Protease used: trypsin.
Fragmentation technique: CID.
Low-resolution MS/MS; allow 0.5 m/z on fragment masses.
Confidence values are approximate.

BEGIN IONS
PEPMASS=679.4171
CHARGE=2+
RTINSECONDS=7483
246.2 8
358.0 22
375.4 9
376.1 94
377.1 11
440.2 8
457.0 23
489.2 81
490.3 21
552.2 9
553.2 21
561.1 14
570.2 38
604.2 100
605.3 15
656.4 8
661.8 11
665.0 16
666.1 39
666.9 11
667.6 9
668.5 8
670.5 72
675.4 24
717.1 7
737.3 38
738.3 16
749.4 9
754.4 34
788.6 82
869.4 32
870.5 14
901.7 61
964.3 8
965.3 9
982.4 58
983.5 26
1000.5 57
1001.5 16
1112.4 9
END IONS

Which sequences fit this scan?
NSGVVILADLK(+229.16)
Posterior probability: 0.99

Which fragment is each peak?
376.1 = y1 +K(+229.16) | 489.2 = y2 +L | 604.2 = y3 +D | 675.4 = y4 +A | 788.6 = y5 +L | 901.7 = y6 +I | 1000.5 = y7 +V | 358.0 = b4 | 457.0 = b5 +V | 570.2 = b6 +I | 754.4 = b8 +LA | 869.4 = b9 +D | 982.4 = b10 +L | 440.2 = b5-NH3 | 552.2 = b6-H2O | 553.2 = b6-NH3 | 737.3 = b8-NH3 | 964.3 = b10-H2O | 965.3 = b10-NH3 | 670.5 = precursor-H2O^2+ | 377.1 = y1 13C | 490.3 = y2 13C | 605.3 = y3 13C | 738.3 = b8-NH3 13C | 870.5 = b9 13C | 983.5 = b10 13C | 1001.5 = y7 13C

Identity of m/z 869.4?
m/z 869.4 represents b9, namely the first 9 residues (NSGVVILAD), charge 1+.

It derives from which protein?
Copine-7 (Cpne7, Q0VE82, Mus musculus), residues 278 to 288.